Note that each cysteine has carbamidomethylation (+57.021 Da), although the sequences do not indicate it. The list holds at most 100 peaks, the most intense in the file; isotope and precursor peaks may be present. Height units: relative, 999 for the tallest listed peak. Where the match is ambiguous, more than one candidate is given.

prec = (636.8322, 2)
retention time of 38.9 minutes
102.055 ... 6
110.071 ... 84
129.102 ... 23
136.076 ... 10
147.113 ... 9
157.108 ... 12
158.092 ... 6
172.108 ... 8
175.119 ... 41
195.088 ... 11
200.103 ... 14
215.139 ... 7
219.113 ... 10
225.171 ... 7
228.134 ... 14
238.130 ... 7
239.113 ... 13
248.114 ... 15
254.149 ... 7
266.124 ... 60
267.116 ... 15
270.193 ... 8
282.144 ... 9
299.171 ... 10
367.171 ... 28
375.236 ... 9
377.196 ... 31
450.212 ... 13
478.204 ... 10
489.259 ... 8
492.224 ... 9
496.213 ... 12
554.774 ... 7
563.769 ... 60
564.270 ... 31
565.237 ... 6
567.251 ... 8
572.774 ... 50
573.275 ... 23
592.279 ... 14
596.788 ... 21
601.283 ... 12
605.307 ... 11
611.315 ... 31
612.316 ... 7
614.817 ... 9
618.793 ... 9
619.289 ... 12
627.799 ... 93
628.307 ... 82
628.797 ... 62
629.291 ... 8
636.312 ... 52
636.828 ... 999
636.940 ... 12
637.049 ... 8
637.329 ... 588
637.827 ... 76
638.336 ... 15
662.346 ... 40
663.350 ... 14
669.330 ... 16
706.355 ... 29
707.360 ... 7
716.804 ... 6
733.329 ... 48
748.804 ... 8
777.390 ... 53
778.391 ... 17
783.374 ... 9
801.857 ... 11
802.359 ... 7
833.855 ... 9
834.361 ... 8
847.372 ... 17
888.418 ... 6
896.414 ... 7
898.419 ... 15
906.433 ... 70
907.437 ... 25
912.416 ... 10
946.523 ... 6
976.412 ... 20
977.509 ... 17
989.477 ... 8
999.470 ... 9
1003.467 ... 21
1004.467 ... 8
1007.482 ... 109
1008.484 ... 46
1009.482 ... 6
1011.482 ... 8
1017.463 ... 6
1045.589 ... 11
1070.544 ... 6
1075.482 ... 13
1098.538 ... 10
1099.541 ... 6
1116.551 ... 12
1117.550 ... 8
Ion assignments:
- 175.119: y1 +R
- 375.236: y3 +TV
- 662.346: y6 +ASE
- 1003.467: y9 +PED
- 1116.551: y10 +L
- 270.193: b2 +RL
- 611.315: b5 +PED
- 898.419: b8 +ASE
- 999.470: b9 +T
- 1098.538: b10 +V
- 157.108: y1-H2O
- 158.092: y1-NH3
- 1070.544: a10
- 636.828: prec++
- 102.055: Imm-E
- 612.316: b5 13C
- 637.329: prec++ 13C
- 637.827: prec++ 13C2
- 663.350: y6 13C
- 1004.467: y9 13C
- 1099.541: b10 13C
- 1117.550: y10 13C
First choice: RLPEDASETVR
Certainty: 99%
Competing matches: n/a
Modified residues: none; Chemical formula: C52H89N17O20; Theoretical neutral mass: 1271.6470 Da; Bonds covered: 6 of 10; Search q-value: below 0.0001; Stretches of unproven order: P3-D5, A6-E8
Apparently also in the isolation window: QAVENPADGAM(ox)R, charge 2, m/z 637.79; its peaks: b2 200.103, b3 299.171, y4 450.212, y5 565.237, y7 733.329, y8 847.372, y9 976.412, y10 1075.482

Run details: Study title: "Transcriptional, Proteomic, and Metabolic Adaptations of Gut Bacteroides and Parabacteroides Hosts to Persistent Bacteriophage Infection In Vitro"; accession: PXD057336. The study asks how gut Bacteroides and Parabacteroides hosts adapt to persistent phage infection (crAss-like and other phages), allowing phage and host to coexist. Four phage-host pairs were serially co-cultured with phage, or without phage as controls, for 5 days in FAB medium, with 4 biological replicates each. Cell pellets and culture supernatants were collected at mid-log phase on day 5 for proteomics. Enzymatic digestion was performed using trypsin. Precursors were fragmented using HCD; instrument: Orbitrap Exploris 480.